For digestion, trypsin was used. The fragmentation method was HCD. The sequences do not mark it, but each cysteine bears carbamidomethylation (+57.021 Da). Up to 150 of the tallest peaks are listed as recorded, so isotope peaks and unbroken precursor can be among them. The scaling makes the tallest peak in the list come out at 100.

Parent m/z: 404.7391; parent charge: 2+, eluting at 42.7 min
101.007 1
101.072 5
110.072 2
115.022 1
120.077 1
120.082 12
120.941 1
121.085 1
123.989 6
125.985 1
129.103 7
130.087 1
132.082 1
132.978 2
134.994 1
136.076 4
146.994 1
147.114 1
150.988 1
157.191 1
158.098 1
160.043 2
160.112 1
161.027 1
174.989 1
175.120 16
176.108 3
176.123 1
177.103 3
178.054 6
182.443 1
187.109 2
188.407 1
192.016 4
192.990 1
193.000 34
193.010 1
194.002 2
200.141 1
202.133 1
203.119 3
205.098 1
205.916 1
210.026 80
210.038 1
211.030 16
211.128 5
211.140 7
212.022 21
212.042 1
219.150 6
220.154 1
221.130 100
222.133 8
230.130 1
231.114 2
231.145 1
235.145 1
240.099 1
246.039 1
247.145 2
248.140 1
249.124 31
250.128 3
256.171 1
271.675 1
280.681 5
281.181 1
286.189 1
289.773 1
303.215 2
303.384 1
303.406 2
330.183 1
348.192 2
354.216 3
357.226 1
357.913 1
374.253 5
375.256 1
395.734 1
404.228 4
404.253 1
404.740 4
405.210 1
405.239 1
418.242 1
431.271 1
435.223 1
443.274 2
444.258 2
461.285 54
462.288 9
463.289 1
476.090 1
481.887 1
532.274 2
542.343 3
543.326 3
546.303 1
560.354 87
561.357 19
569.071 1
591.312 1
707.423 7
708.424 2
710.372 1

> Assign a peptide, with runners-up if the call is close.
TFVSAKR
Chance of being right: 99%
Alternative assignments: none

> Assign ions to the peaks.
120.082 = imm F | 121.085 = imm F isotope | 175.120 = y(1) | 176.123 = y(1) isotope | 187.109 = int. VS | 200.141 = int. AK | 219.150 = int. FV-CO | 220.154 = int. FV-CO isotope | 221.130 = a(2) | 222.133 = a(2) isotope | 231.114 = b(2)-H2O | 231.145 = y(4)++ | 247.145 = int. FV | 249.124 = b(2) | 250.128 = b(2) isotope | 271.675 = y(5)-H2O++ | 280.681 = y(5)++ | 281.181 = y(5)++ isotope | 286.189 = y(2)-NH3 | 303.215 = y(2) | 330.183 = b(3)-H2O | 348.192 = b(3) | 354.216 = y(6)++ | 357.226 = y(3)-NH3 | 374.253 = y(3) | 375.256 = y(3) isotope | 395.734 = prec-H2O++ | 404.740 = prec++ | 405.239 = prec++ isotope | 435.223 = b(4) | 443.274 = y(4)-H2O | 444.258 = y(4)-NH3 | 461.285 = y(4) | 462.288 = y(4) isotope | 463.289 = y(4) 2nd isotope | 542.343 = y(5)-H2O | 543.326 = y(5)-NH3 | 560.354 = y(5) | 561.357 = y(5) isotope | 707.423 = y(6) | 708.424 = y(6) isotope

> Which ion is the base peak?
That peak, m/z 221.130, is a(2): the first 2 residues (TF), charge 1+, minus CO.

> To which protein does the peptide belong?
D-2-hydroxyglutarate dehydrogenase, mitochondrial (CG3835, A0A0F6QCQ6), residues 309 to 315; the same sequence is also encoded elsewhere (other genes: 1).

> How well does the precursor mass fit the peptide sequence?
Since the calculated m/z is 404.7374, the error works out to +4.2 ppm.